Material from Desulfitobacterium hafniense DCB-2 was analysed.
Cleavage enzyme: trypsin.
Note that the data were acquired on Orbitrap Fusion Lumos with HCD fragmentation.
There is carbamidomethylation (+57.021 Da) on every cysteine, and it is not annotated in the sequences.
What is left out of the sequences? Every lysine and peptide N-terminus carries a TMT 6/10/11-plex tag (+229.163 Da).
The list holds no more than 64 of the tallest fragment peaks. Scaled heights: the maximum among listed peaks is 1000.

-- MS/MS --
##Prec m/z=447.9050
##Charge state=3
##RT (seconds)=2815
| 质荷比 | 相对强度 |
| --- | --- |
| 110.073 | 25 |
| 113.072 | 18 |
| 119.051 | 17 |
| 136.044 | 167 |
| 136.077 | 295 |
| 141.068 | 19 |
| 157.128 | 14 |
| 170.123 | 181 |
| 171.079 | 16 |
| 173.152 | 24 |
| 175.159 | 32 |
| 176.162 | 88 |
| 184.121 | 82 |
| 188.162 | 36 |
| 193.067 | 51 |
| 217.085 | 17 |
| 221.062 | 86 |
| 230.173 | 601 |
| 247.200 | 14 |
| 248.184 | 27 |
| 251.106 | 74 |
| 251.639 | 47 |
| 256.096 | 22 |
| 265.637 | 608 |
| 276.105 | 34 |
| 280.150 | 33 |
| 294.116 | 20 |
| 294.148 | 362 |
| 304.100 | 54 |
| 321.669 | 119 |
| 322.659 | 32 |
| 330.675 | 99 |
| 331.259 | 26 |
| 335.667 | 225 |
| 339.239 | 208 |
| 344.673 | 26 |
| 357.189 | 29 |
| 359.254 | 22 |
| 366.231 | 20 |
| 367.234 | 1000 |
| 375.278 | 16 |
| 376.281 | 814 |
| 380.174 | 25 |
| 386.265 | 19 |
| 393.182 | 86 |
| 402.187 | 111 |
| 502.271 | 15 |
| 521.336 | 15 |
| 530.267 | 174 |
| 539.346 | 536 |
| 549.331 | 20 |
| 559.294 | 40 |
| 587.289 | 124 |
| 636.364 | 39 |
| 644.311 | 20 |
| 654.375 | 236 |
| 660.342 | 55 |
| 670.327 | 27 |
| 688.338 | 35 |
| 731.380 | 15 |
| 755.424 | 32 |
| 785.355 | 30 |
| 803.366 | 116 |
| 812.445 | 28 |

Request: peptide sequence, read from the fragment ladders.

The precursor ion (m/z 447.9050, charge 3+) has a neutral mass of 1340.693 Da.

The y series goes from the C-terminus, and its starting value is water plus a proton (19.018):
y1 376.281: +357.263 = K(+229.16)
y2 539.346: +163.065 = Y
y3 654.375: +115.029 = D
y4 755.424: +101.049 = T
y5 812.445: +57.021 = G
MH+ minus the last y ion: 529.26 = a stretch of undetermined residues

b ions read from the N-terminal end; the starting point is a proton (1.007):
b1 367.234: +366.227 = H with the terminal +229.16
b2 530.267: +163.033 = M(+31.99)
b3 587.289: +57.022 = G
b4 688.338: +101.049 = T
b5 803.366: +115.028 = D
Subtract the last b ion from the whole peptide (MH+, less water): 520.32 = a mass that would fit K(+229.16) + Y

The assignment is HM[Dioxidation]GTDYK, and calculation gives its mass as 1340.680 Da.

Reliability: 90%
Explained peaks: 376.281 [y1 +K], 539.346 [y2 +Y], 654.375 [y3 +D], 755.424 [y4 +T], 812.445 [y5 +G], 367.234 [b1 +H], 184.121 [b1++], 530.267 [b2 +M[Dioxidation]], 265.637 [b2++], 587.289 [b3 +G], 294.148 [b3++], 688.338 [b4 +T], 344.673 [b4++], 803.366 [b5 +D], 402.187 [b5++], 359.254 [y1-NH3], 521.336 [y2-H2O], 636.364 [y3-H2O], 670.327 [b4-H2O], 335.667 [b4-H2O++], 785.355 [b5-H2O], 393.182 [b5-H2O++], 339.239 [a1], 502.271 [a2], 559.294 [a3], 660.342 [a4], 193.067 [internal M[Dioxidation]G-CO], 217.085 [internal TD], 221.062 [internal M[Dioxidation]G], 110.073 [imm H], 136.077 [imm Y], 230.173 [whole tag]